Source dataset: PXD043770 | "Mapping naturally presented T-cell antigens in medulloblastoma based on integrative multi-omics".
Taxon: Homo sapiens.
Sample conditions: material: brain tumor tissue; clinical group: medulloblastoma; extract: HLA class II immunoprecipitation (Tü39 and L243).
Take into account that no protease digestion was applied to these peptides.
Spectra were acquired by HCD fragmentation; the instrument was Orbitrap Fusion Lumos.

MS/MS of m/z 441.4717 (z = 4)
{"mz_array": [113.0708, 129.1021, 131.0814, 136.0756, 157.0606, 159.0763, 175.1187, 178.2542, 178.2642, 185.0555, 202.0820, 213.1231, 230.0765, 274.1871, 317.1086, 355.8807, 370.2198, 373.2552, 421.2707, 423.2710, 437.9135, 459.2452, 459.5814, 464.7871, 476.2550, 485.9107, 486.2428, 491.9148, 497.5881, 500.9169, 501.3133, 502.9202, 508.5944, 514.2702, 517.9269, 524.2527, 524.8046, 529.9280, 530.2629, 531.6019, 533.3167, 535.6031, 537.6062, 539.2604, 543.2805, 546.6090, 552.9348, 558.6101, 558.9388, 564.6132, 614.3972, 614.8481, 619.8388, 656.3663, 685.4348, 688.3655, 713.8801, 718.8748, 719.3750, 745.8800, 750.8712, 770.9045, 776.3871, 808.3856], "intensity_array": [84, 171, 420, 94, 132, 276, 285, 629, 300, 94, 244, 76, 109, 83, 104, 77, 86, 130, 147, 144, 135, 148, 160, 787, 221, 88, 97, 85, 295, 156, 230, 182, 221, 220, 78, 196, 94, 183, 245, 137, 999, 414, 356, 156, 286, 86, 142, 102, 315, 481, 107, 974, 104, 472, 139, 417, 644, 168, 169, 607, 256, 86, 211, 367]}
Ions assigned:
m/z 175.1187: y1
m/z 274.1871: y2
m/z 373.2552: y3
m/z 501.3133: y4
m/z 614.3972: y5
m/z 685.4348: y6
m/z 421.2707: y7++
m/z 464.7871: y8++
m/z 533.3167: y9++
m/z 355.8807: y9+++
m/z 614.8481: y10++
m/z 688.3655: y11++
m/z 459.2452: y11+++
m/z 745.8800: y12++
m/z 497.5881: y12+++
m/z 535.6031: y13+++
m/z 564.6132: y14+++
m/z 159.0763: b2
m/z 524.8046: y9-NH3++
m/z 656.3663: y11-CH4SO++
m/z 713.8801: y12-CH4SO++
m/z 131.0814: a2
m/z 202.0820: SN internal
m/z 230.0765: ND internal
m/z 317.1086: SND internal
m/z 136.0756: immonium Y
m/z 459.5814: y11+++ M+1
Candidate sequences:
1. ASNDM(+15.99)YHSRALQVVR (0.99)
Calculated monoisotopic mass: 1761.8581 Da; Mass error: -0.2 ppm; Share of listed intensity explained: 57%; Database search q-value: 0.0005; Protein: Cystatin-C (CST3, P01034); Location: 63-77; Species: Homo sapiens; Order not fixed by the main ion series: none